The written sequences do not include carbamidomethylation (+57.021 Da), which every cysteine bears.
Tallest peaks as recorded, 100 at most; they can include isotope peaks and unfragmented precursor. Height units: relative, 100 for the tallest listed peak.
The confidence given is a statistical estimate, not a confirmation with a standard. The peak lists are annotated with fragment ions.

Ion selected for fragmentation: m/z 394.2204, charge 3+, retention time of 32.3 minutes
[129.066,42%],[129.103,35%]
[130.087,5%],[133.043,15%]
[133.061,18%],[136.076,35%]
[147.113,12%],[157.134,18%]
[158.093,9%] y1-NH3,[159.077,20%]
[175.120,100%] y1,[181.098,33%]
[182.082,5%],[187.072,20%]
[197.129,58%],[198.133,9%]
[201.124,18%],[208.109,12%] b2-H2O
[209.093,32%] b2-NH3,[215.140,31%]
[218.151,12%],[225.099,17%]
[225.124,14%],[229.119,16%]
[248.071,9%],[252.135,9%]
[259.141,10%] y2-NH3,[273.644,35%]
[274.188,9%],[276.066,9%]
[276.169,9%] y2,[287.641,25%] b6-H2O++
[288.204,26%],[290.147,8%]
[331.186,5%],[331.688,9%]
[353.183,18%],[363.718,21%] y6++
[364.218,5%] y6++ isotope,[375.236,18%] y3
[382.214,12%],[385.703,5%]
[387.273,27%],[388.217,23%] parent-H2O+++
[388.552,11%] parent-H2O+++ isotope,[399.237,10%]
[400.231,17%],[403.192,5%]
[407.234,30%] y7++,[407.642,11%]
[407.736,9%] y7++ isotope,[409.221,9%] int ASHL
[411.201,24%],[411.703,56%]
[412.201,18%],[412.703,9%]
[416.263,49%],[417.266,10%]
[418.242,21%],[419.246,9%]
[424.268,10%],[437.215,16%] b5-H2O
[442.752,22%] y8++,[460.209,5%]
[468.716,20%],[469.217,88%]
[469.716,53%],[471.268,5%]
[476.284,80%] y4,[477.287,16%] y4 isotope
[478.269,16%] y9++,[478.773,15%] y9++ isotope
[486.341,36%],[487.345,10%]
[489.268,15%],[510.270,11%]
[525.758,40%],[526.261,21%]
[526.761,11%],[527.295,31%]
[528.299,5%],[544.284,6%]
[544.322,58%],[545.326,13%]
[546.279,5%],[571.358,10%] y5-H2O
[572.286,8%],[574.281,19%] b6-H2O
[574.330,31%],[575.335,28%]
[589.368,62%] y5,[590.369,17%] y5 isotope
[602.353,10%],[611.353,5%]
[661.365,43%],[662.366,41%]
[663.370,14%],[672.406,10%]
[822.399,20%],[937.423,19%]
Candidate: QPAASHLTVTR
Posterior probability: 99%
Modifications: none
Calculated mass: 1179.6360 Da
Intensity explained: 28%
Protein match: Isoform B of Protein SON (SON, P18583-3)

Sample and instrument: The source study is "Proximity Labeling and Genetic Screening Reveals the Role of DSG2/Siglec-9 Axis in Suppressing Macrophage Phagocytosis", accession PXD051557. Sample organism: Homo sapiens. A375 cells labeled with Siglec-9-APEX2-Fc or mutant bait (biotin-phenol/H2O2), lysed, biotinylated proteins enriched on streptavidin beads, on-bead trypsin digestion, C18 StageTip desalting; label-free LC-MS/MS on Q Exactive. Proteins were digested with trypsin. These are HCD spectra acquired on Q Exactive.